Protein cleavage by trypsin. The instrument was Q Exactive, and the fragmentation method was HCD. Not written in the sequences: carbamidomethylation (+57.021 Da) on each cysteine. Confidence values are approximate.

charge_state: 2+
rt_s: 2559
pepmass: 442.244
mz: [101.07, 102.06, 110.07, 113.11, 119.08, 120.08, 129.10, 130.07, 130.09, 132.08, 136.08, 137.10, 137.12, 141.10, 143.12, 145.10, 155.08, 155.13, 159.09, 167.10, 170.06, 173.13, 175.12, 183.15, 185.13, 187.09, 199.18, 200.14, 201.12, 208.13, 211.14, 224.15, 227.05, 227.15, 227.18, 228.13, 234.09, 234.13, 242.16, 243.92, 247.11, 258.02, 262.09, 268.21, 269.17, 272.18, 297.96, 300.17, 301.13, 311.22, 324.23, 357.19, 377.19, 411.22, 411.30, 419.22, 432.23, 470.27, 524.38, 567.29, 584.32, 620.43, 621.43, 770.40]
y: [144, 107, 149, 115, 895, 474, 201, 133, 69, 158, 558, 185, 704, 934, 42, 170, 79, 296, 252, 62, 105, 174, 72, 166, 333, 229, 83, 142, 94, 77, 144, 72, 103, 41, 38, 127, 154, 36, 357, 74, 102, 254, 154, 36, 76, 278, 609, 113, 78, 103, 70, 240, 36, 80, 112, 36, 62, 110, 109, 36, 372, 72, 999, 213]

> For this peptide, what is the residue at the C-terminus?
K, lysine.

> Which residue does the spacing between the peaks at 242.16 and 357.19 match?
The spacing comes out at 115.03. That corresponds to aspartate (D), residue mass 115.03.

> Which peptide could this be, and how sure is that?
LWNLDSK(+8.01) [0.99]

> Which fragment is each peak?
155.13 y1, 242.16 y2, 357.19 y3, 470.27 y4, 584.32 y5, 770.40 y6, 300.17 b2, 137.12 y1-H2O, 224.15 y2-H2O, 567.29 y5-NH3, 377.19 y6-NH3^2+, 272.18 a2, 159.09 imm(W)